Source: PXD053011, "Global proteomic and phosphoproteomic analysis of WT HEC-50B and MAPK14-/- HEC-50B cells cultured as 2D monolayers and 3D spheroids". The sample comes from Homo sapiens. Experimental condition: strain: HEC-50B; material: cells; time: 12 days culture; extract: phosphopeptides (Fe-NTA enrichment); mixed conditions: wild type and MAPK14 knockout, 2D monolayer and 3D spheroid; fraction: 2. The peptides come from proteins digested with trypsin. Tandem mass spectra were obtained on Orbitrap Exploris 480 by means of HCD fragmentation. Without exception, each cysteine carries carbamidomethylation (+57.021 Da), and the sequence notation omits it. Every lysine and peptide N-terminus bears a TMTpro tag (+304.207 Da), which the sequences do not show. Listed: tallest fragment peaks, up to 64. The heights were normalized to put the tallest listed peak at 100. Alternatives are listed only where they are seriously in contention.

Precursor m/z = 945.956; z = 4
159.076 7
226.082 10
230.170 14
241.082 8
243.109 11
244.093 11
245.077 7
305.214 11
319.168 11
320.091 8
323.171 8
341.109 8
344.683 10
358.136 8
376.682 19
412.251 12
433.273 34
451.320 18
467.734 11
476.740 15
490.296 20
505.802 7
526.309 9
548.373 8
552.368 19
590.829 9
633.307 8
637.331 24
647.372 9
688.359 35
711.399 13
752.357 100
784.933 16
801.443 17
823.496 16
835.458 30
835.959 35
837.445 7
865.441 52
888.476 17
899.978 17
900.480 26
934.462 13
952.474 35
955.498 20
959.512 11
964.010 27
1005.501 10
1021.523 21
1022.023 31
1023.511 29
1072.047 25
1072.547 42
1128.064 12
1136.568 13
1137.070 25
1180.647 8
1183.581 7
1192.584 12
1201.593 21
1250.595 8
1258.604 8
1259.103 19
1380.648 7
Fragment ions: y1 +K (451.320); y2 +T (552.368); y4 +RD (823.496); y4(2+) (412.251); y6(2+) +ID (526.309); y7 +E (1180.647); y7(2+) (590.829); y8(2+) +L (647.372); y9(2+) +Q (711.399); y10(2+) +F (784.933); y11(2+) +T (835.458); y12(2+) +E (899.978); y13(2+) +Q (964.010); y14(2+) +D (1021.523); y15(2+) +T (1072.047); y16(2+) +E (1136.568); y18(2+) +DE (1258.604); b1 +Q (433.273); b2 +G (490.296); b3 +M[+15.9949] (637.331); b4 +D (752.357); b5 +L (865.441); b6 +S (952.474); b7 +A (1023.511); b10 +NQD (1380.648); y13-NH3(2+) (955.498); y16-NH3(2+) (1128.064); y17-NH3(2+) (1192.584); b4-CH4SO (688.359); b5-CH4SO (801.443); b6-CH4SO (888.476); b6-H2O (934.462); b7-CH4SO (959.512); b7-H2O (1005.501); a5 (837.445); internal SA (159.076); internal NQ (243.109); internal QD (244.093); internal DE (245.077); internal GM[+15.9949]D (320.091); internal NQD (358.136); tag ion (305.214); y11(2+) isotope (835.959); y12(2+) isotope (900.480); y14(2+) isotope (1022.023); y15(2+) isotope (1072.547); y16(2+) isotope (1137.070); y18(2+) isotope (1259.103)
Proposed peptide: QGM[+15.9949]DLSANQDEETDQETFQLEIDRDTK (high)
Modified residues: oxidation on M3
Formula: C144[13C]14H252N38[15N]4O62S
Monoisotopic mass: 3779.7929 Da
Explained intensity: 85%
Protein match: Fascin (FSCN1, Q16658)
Organism: Homo sapiens